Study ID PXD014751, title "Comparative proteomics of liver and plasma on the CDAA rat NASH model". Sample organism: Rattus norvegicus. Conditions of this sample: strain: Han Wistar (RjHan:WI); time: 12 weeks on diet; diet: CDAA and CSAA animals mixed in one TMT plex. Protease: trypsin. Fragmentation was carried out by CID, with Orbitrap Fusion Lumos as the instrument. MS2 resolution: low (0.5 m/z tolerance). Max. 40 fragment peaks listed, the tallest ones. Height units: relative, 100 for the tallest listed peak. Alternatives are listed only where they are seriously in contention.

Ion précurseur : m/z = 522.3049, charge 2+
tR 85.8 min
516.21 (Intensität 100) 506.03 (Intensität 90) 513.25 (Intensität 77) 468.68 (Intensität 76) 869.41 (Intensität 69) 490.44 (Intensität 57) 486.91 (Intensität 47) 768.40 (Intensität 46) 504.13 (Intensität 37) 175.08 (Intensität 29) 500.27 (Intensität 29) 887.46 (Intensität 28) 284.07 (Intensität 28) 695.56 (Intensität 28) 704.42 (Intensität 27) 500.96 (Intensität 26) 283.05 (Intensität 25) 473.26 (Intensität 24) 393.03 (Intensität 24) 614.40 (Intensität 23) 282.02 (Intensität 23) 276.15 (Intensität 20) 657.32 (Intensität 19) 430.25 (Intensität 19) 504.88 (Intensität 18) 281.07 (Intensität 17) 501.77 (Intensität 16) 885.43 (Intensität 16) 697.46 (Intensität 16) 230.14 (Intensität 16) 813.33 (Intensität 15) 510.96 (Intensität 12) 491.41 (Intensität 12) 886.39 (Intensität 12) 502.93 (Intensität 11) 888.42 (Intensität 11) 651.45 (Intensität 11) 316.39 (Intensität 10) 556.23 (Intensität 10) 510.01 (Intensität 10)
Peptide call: (+229.16)-AEGPLATR
Match probability: 0.80
Could also be: something else 0.20
Precursor neutral mass: 1042.595 Da
Marked peaks:
516.21 (Intensität 100)(?) 506.03 (Intensität 90)(?) 513.25 (Intensität 77)(precursor-H2O(2+)) 468.68 (Intensität 76)(?) 869.41 (Intensität 69)(b7) 490.44 (Intensität 57)(?) 486.91 (Intensität 47)(?) 768.40 (Intensität 46)(b6) 504.13 (Intensität 37)(?) 175.08 (Intensität 29)(y1) 500.27 (Intensität 29)(?) 887.46 (Intensität 28)(?) 284.07 (Intensität 28)(?) 695.56 (Intensität 28)(?) 704.42 (Intensität 27)(?) 500.96 (Intensität 26)(?) 283.05 (Intensität 25)(?) 473.26 (Intensität 24)(?) 393.03 (Intensität 24)(?) 614.40 (Intensität 23)(y6) 282.02 (Intensität 23)(?) 276.15 (Intensität 20)(y2) 657.32 (Intensität 19)(?) 430.25 (Intensität 19)(b2) 504.88 (Intensität 18)(?) 281.07 (Intensität 17)(?) 501.77 (Intensität 16)(?) 885.43 (Intensität 16)(?) 697.46 (Intensität 16)(b5) 230.14 (Intensität 16)(?) 813.33 (Intensität 15)(?) 510.96 (Intensität 12)(?) 491.41 (Intensität 12)(?) 886.39 (Intensität 12)(?) 502.93 (Intensität 11)(?) 888.42 (Intensität 11)(?) 651.45 (Intensität 11)(?) 316.39 (Intensität 10)(?) 556.23 (Intensität 10)(?) 510.01 (Intensität 10)(?)